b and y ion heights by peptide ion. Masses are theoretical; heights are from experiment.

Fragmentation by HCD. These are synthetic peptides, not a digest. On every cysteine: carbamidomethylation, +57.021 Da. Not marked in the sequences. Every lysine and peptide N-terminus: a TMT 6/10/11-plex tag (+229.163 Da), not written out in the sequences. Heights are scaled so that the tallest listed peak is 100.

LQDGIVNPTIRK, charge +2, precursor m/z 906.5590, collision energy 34
peak 343.2543 57 <b1>
peak 376.2757 45 <y1>
peak 471.3128 28 <b2>
peak 479.3058 3 <y6 2+>
peak 528.8400 4 <y7 2+>
peak 586.3398 77 <b3>
peak 613.8928 33 <y9 2+>
peak 643.3613 33 <b4>
peak 645.4609 5 <y3>
peak 756.4453 37 <b5>
peak 843.5613 26 <y5>
peak 855.5137 27 <b6>
peak 957.6043 20 <y6>
peak 969.5566 28 <b7>
peak 1056.6727 17 <y7>
peak 1066.6094 3 <b8>
peak 1167.6571 5 <b9>
peak 1169.7567 4 <y8>
peak 1226.7782 100 <y9>
peak 1280.7412 6 <b10>
peak 1341.8052 18 <y10>
peak 1469.8638 26 <y11>

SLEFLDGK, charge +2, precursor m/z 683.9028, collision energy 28
peak 317.2022 25 <b1>
peak 376.2757 6 <y1>
peak 430.2863 16 <b2>
peak 433.2972 100 <y2>
peak 548.3242 22 <y3>
peak 559.3289 42 <b3>
peak 661.4082 17 <y4>
peak 706.3973 25 <b4>
peak 808.4766 25 <y5>
peak 819.4814 16 <b5>
peak 934.5083 69 <b6>
peak 937.5192 15 <y6>
peak 991.5298 4 <b7>
peak 1050.6033 13 <y7>

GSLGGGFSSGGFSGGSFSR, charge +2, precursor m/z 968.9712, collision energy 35
peak 175.1190 66 <y1>
peak 262.1510 18 <y2>
peak 287.1917 45 <b1>
peak 374.2237 100 <b2>
peak 409.2194 8 <y3>
peak 487.3078 60 <b3>
peak 496.2514 9 <y4>
peak 544.3292 47 <b4>
peak 553.2729 15 <y5>
peak 601.3507 29 <b5>
peak 610.2944 26 <y6>
peak 658.3721 48 <b6>
peak 697.3264 20 <y7>
peak 805.4406 53 <b7>
peak 844.3948 8 <y8>
peak 892.4726 46 <b8>
peak 901.4163 18 <y9>
peak 958.4377 31 <y10>
peak 979.5046 28 <b9>
peak 1036.5261 27 <b10>
peak 1045.4697 28 <y11>
peak 1093.5476 53 <b11>
peak 1132.5018 40 <y12>
peak 1240.6160 30 <b12>
peak 1279.5702 18 <y13>
peak 1327.6479 14 <b13>
peak 1336.5917 28 <y14>
peak 1384.6694 12 <b14>
peak 1393.6132 36 <y15>
peak 1441.6909 10 <b15>
peak 1450.6345 93 <y16>
peak 1528.7229 14 <b16>
peak 1563.7186 30 <y17>
peak 1650.7507 27 <y18>
peak 1675.7914 6 <b17>
peak 1762.8234 41 <b18>

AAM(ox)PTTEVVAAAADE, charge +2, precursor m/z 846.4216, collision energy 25
peak 148.0604 20 <y1>
peak 263.0874 90 <y2>
peak 334.1245 40 <y3>
peak 405.1616 70 <y4>
peak 476.1987 50 <y5>
peak 519.2798 60 <b3>
peak 547.2358 40 <y6>
peak 646.3043 20 <y7>
peak 717.3802 20 <b5>
peak 818.4280 20 <b6>
peak 947.4705 70 <b7>
peak 1046.5389 100 <b8>
peak 1145.6074 90 <b9>
peak 1216.6445 60 <b10>
peak 1287.6816 50 <b11>
peak 1358.7188 10 <b12>

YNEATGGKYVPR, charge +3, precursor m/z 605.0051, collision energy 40
peak 175.1190 48 <y1>
peak 272.1717 66 <y2>
peak 371.2401 17 <y3>
peak 393.2336 46 <b1>
peak 474.7950 14 <y6 2+>
peak 503.3058 25 <y7 2+>
peak 507.2765 43 <b2>
peak 534.3035 23 <y4>
peak 553.8296 16 <y8 2+>
peak 589.3481 44 <y9 2+>
peak 636.3190 100 <b3>
peak 640.3560 94 <b8 2+>
peak 653.8694 9 <y10 2+>
peak 707.3562 47 <b4>
peak 710.8909 60 <y11 2+>
peak 721.8876 79 <b9 2+>
peak 771.4219 24 <b10 2+>
peak 808.4039 16 <b5>
peak 819.9482 30 <b11 2+>
peak 865.4253 12 <b6>
peak 922.4468 12 <b7>
peak 1005.6043 17 <y7>
peak 1106.6520 12 <y8>
peak 1177.6891 15 <y9>

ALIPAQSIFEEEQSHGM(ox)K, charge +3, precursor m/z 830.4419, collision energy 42
peak 301.2073 32 <b1>
peak 359.1994 3 <y4 2+>
peak 376.2757 18 <y1>
peak 414.2914 73 <b2>
peak 523.3112 1 <y2>
peak 527.3754 100 <b3>
peak 580.3326 7 <y3>
peak 624.4282 2 <b4>
peak 695.4653 17 <b5>
peak 717.3915 2 <y4>
peak 804.4235 2 <y5>
peak 823.5239 6 <b6>
peak 910.5559 9 <b7>
peak 1023.6400 3 <b8>

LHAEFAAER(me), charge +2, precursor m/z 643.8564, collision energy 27
peak 189.1346 100 <y1>
peak 343.2543 98 <b1>
peak 414.2343 11 <b5 2+>
peak 449.7528 20 <b6 2+>
peak 472.7329 20 <y8 2+>
peak 480.3132 41 <b2>
peak 485.2714 14 <b7 2+>
peak 549.7927 11 <b8 2+>
peak 551.3503 17 <b3>
peak 607.3198 30 <y5>
peak 680.3929 25 <b4>
peak 736.3624 20 <y6>
peak 807.3995 37 <y7>
peak 898.4984 12 <b6>
peak 944.4584 94 <y8>
peak 969.5355 15 <b7>
peak 1098.5781 47 <b8>

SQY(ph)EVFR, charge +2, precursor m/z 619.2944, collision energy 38
peak 175.1190 100 <y1>
peak 317.2022 18 <b1>
peak 322.1874 38 <y2>
peak 421.2558 28 <y3>
peak 445.2608 24 <b2>
peak 550.2984 5 <y4>
peak 688.2905 21 <b3>
peak 793.3280 7 <y5>
peak 817.3331 73 <b4>
peak 916.4015 45 <b5>
peak 921.3866 6 <y6>
peak 1063.4698 25 <b6>

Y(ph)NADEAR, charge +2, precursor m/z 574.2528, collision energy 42
peak 175.1190 100 <y1>
peak 246.1561 69 <y2>
peak 375.1987 43 <y3>
peak 473.1999 17 <b1>
peak 587.2428 17 <b2>
peak 658.2799 12 <b3>
peak 675.3057 14 <y6>
peak 773.3068 67 <b4>
peak 902.3494 19 <b5>

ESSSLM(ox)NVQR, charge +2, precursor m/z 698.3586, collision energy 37
peak 175.1190 88 <y1>
peak 303.1775 10 <y2>
peak 359.2128 53 <b1>
peak 402.2459 16 <y3>
peak 446.2448 24 <b2>
peak 516.2889 20 <y4>
peak 533.2769 23 <b3>
peak 620.3089 70 <b4>
peak 733.3929 100 <b5>
peak 880.4283 23 <b6>
peak 994.4713 31 <b7>
peak 1037.5044 13 <y9>
peak 1093.5397 9 <b8>
peak 1221.5983 9 <b9>

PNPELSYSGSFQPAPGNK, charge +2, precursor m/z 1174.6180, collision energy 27
peak 376.2757 18 <y1>
peak 441.2659 26 <b2>
peak 490.3187 4 <y2>
peak 547.3401 2 <y3>
peak 644.3929 100 <y4>
peak 667.3613 14 <b4>
peak 715.4300 4 <y5>
peak 780.4453 19 <b5>
peak 812.4828 77 <y6>
peak 867.4774 10 <b6>
peak 940.5413 9 <y7>
peak 954.4886 3 <y16 2+>
peak 1030.5406 9 <b7>
peak 1087.6097 4 <y8>
peak 1117.5728 8 <b8>
peak 1231.6632 5 <y10>
peak 1261.6262 5 <b10>
peak 1318.6953 7 <y11>
peak 1408.6946 7 <b11>
peak 1481.7587 3 <y12>
peak 1536.7532 19 <b12>
peak 1568.7906 4 <y13>
peak 1681.8748 2 <y14>
peak 1704.8430 12 <b14>